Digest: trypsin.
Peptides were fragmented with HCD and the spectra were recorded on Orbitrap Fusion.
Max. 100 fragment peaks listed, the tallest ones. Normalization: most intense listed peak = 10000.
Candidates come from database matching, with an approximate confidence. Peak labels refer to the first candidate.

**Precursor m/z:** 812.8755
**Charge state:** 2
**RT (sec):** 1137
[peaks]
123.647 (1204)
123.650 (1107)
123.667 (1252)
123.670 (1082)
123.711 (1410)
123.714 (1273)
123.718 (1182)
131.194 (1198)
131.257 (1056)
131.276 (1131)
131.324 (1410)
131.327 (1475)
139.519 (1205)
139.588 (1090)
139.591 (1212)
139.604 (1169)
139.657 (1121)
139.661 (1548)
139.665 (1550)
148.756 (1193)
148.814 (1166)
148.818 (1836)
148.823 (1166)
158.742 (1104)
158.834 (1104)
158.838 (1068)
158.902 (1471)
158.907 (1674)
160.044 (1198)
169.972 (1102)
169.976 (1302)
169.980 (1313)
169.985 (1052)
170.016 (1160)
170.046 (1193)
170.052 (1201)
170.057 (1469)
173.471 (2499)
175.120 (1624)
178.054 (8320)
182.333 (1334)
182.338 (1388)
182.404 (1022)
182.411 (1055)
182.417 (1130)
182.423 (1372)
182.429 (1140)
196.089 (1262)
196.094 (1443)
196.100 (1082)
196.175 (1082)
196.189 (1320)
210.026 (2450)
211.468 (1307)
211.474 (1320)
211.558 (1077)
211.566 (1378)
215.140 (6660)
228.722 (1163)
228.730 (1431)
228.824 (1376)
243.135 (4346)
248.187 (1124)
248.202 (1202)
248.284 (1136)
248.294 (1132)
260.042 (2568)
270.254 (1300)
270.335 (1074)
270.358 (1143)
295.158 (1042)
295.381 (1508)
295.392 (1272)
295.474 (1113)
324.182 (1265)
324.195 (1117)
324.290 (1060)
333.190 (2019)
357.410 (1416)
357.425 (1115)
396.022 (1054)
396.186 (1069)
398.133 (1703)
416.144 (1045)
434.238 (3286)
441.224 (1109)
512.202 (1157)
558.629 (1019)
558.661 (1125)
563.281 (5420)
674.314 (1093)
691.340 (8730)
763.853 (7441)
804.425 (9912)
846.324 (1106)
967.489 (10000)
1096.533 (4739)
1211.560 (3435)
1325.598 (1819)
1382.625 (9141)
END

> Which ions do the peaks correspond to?
  175.120 y1 +R
  333.190 y3 +SA
  434.238 y4 +T
  563.281 y5 +E
  691.340 y6 +Q
  804.425 y7 +L
  967.489 y8 +Y
  1096.533 y9 +E
  1211.560 y10 +D
  1325.598 y11 +N
  1382.625 y12 +G
  243.135 b2 +IE
  674.314 y6-NH3
  396.186 b4-H2O
  512.202 b5-NH3
  215.140 a2
  416.144 EGND internal

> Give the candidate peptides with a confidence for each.
#1 IEGNDEYLQETSAR (prob. 99%)